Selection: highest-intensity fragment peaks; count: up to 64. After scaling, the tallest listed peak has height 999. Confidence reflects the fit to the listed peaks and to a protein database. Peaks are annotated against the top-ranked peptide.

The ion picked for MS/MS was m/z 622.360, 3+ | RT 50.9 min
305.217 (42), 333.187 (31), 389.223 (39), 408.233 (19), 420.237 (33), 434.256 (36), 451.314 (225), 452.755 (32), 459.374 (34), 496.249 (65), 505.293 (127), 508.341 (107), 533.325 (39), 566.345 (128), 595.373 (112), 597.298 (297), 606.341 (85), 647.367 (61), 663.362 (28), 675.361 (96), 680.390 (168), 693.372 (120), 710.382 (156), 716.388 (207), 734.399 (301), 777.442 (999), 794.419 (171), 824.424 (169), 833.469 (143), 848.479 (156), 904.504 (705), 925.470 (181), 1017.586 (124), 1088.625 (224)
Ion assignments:
| m/z | ion |
|---|---|
| 451.314 | y1 |
| 566.345 | y2 |
| 680.390 | y3 |
| 777.442 | y4 |
| 389.223 | y4++ |
| 848.479 | y5 |
| 420.237 | b1 |
| 533.325 | b2 |
| 647.367 | b3 |
| 734.399 | b4 |
| 833.469 | b5 |
| 904.504 | b6 |
| 1017.586 | b7 |
| 1088.625 | b8 |
| 663.362 | y3-NH3 |
| 716.388 | b4-H2O |
Peptide: [+304.2071]-DINSVAIAPNDK[+304.2071]
How sure: high
Modifications: a TMTpro tag on the N-terminus and a TMTpro tag on K12
Intensity explained: 66%
Cleavages seen: 11 of 11
From protein: Transducin beta-like protein 3 (TBL3, Q12788)
Order not fixed by the main ion series: none

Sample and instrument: The sample under study is from Homo sapiens. Conditions of this sample: run type: fraction series; extract: whole proteome (no phospho-enrichment); tmt channels: vehicle (DMSO) or ALK inhibitor (AL1), monoculture or coculture with fibroblasts, 4 replicates each; fraction: 13. The protease used was trypsin. Instrument: Q Exactive.